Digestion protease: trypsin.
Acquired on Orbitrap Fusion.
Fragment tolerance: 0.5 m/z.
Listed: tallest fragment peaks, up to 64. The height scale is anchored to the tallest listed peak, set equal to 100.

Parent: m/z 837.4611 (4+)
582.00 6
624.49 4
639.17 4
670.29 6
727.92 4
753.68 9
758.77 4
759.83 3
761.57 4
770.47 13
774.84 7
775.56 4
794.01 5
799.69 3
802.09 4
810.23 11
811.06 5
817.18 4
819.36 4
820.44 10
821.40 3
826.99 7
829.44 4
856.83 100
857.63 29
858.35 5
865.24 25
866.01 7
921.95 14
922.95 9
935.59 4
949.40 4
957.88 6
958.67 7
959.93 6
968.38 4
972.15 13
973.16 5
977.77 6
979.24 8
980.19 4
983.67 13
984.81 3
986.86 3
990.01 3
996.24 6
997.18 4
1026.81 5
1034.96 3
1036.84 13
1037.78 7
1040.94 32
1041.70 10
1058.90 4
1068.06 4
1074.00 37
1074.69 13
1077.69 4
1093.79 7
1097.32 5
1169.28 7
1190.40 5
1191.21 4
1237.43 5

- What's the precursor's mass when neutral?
  Multiplying (m/z − 1.00728) by 4 gives a neutral mass of 3345.815 Da.

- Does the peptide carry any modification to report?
  None.

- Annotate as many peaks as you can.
  624.49 y5; 761.57 y6 +H; 865.24 y16(2+); 1036.84 y19(2+) +DDL; 1040.94 y30(3+); 1074.00 y31(3+) +V; 753.68 b15(2+); 810.23 b16(2+) +L; 770.47 a8; 921.95 y17(2+) or y26(3+)

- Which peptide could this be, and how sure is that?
  KVGDALTLAVGHLDDLPGALSNLSDLHAHKLR
Confidence in the match: high
Close rivals: none close

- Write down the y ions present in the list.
  y5, y6, y16, y19, y30 and y31.

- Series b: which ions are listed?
  b15 and b16.